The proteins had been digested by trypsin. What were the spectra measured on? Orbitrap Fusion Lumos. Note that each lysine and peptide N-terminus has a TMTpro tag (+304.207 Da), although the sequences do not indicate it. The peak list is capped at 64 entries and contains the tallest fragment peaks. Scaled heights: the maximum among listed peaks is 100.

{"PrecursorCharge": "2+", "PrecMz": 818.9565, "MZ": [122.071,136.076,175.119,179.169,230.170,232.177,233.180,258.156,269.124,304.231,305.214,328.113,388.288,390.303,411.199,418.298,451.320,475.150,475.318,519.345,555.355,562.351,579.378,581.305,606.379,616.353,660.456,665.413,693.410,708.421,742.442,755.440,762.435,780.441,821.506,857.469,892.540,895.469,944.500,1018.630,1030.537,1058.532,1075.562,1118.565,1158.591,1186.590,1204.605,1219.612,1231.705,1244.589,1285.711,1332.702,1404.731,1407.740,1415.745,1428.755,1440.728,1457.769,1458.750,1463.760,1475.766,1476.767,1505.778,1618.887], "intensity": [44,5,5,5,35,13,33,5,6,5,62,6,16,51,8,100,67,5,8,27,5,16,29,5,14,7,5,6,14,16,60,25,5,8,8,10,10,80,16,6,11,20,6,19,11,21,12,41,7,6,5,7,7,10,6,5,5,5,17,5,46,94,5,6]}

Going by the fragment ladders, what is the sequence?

In neutral form, the 2+ precursor at m/z 818.9565 has a mass of 1635.898 Da.

y-ion series, C-terminus onward, starting at 19.018 (water plus a proton):
y1 451.320: +432.302 = K(+304.21)
y2 579.378: +128.058 = Q
y3 742.442: +163.064 = Y
y4 857.469: +115.027 = D
y5 944.500: +87.031 = S
y7 1118.565: +174.065 = a gap (could be A + C, or S + S, in either order)
y8 1219.612: +101.047 = T
Mass difference, last y ion to MH+: 417.29 = L/I with the terminal +304.21

Beginning at a proton (1.007), read the b ions from the N-terminus:
b1 418.298: +417.291 = L/I with the terminal +304.21
b2 519.345: +101.047 = T
b3 606.379: +87.034 = S
b4 693.410: +87.031 = S
b5 780.441: +87.031 = S
b6 895.469: +115.028 = D
b7 1058.532: +163.063 = Y
b8 1186.590: +128.058 = Q
Remainder from the last b ion to MH+ minus water: 432.31 = K(+304.21)

The peptide in the match is ITSSSDYQK, at 1635.896 Da by calculation. The ladders do not distinguish L from I.

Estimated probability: 99%
Fragment ions: 136.076 immonium Y | 305.214 cleaved tag | 390.303 a1 | 418.298 b1 | 451.320 y1 | 519.345 b2 | 562.351 y2-17 | 579.378 y2 | 606.379 b3 | 665.413 a4 | 693.410 b4 | 742.442 y3 | 762.435 b5-18 | 780.441 b5 | 857.469 y4 | 895.469 b6 | 944.500 y5 | 1030.537 a7 | 1058.532 b7 | 1118.565 y7 | 1158.591 a8 | 1186.590 b8 | 1219.612 y8